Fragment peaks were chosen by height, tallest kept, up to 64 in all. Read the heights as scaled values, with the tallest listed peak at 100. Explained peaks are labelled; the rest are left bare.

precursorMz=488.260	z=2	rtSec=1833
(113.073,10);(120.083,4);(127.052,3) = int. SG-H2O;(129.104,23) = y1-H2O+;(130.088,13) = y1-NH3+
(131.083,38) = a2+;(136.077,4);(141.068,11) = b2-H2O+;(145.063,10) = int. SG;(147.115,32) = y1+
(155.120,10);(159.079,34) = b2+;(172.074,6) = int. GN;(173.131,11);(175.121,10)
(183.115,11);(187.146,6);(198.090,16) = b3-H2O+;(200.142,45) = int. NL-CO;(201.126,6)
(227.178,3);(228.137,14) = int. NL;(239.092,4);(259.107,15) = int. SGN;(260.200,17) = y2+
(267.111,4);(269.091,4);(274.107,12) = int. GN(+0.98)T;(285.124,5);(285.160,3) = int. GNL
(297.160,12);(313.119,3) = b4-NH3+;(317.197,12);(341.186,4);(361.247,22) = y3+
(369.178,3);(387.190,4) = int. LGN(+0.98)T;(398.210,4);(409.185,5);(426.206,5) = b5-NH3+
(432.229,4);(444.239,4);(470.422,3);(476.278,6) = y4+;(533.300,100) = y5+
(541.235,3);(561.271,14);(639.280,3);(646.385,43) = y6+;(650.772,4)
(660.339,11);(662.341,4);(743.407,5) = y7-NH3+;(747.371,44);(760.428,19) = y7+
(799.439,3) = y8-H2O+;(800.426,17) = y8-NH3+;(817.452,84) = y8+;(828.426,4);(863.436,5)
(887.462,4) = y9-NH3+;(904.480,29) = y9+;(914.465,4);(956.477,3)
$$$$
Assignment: ASGNLGN(+0.98)TLK
Match confidence: high
Competing matches: n/a
Formula: C40H70N12O16
Theoretical neutral mass: 974.5033 Da

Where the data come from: The sample was obtained from Homo sapiens. Protease used: trypsin. Fragmentation was done with HCD.